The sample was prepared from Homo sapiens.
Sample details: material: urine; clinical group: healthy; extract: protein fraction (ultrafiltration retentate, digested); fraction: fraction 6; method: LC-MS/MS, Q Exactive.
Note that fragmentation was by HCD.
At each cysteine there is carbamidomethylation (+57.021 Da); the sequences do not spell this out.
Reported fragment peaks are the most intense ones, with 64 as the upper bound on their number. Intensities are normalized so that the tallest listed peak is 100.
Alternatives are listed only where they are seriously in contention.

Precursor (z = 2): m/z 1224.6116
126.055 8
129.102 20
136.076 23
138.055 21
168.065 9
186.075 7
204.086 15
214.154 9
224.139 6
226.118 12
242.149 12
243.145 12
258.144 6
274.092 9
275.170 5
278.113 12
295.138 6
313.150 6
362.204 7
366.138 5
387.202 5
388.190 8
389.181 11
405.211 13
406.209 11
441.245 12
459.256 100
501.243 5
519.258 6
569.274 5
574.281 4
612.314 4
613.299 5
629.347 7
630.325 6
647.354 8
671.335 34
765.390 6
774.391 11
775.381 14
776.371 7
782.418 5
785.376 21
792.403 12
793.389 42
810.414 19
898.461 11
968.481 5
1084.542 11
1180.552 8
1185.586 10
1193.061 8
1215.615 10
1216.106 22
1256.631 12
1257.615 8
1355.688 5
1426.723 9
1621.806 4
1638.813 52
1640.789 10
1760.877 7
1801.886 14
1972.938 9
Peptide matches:
1. QLYNKYPDAVATWLNPDPSQK (confidence 0.99)
Mods: none | Chemical formula: C112H166N28O34 | Monoisotopic mass: 2447.2121 Da | Precursor mass error: -1.4 ppm | Share of listed intensity explained: 77% | Protein: Osteopontin (SPP1, P10451) | Location: 31-51 | Order taken from the database: Q1-L2, P7-D8, Q20-K21
Explained peaks:
275.170 → y2
362.204 → y3
459.256 → y4
574.281 → y5
671.335 → y6
785.376 → y7
898.461 → y8
1084.542 → y9
1185.586 → y10
1256.631 → y11
1355.688 → y12
1426.723 → y13
1638.813 → y15
1801.886 → y16
242.149 → b2
405.211 → b3
519.258 → b4
647.354 → b5
810.414 → b6
129.102 → y1-H2O
258.144 → y2-NH3
441.245 → y4-H2O
1621.806 → y15-NH3
224.139 → b2-H2O
387.202 → b3-H2O
388.190 → b3-NH3
501.243 → b4-H2O
629.347 → b5-H2O
630.325 → b5-NH3
792.403 → b6-H2O
793.389 → b6-NH3
1760.877 → b15-NH3
1972.938 → b17-NH3
214.154 → a2
782.418 → a6
1215.615 → p-H2O²⁺
1216.106 → p-NH3²⁺
243.145 → internal NK
278.113 → internal YN
295.138 → internal PSQ-H2O
313.150 → internal PSQ
406.209 → internal YNK
569.274 → internal YNKY
136.076 → imm Y